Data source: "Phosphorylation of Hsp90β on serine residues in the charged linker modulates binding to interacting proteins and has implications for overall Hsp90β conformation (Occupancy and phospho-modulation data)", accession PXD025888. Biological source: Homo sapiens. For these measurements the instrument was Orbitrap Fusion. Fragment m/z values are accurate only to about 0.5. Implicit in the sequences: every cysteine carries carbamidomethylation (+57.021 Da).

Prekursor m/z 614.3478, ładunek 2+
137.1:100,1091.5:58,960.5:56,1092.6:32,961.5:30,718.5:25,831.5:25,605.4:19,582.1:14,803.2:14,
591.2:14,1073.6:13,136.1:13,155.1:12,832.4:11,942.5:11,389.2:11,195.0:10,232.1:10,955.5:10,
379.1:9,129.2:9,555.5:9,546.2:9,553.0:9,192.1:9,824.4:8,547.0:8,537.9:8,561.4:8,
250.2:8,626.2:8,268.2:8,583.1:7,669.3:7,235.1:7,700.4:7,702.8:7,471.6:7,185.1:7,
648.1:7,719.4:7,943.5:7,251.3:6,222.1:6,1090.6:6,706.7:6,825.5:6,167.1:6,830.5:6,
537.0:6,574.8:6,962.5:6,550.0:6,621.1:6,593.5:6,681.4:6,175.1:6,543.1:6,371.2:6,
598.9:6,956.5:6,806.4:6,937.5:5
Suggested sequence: K[Label:13C(6)15N(2)]MEIYR[Label:13C(6)15N(4)]PHK[Label:13C(6)15N(2)] [0.99]
Matched intensity: 60% | Bond coverage: 7 of 8
What each peak is: 155.1 is y_1, 389.2 is y_3, 555.5 is y_4, 718.5 is y_5, 831.5 is y_6, 960.5 is y_7, 1091.5 is y_8, 546.2 is y_8++, 268.2 is b_2, 1073.6 is b_8, 137.1 is y_1-H2O, 371.2 is y_3-H2O, 700.4 is y_5-H2O, 942.5 is y_7-H2O, 250.2 is b_2-H2O, 379.1 is b_3-H2O, 605.4 is prec-H2O++, 136.1 is immonium Y, 719.4 is y_5 isotope, 832.4 is y_6 isotope, 961.5 is y_7 isotope, 1092.6 is y_8 isotope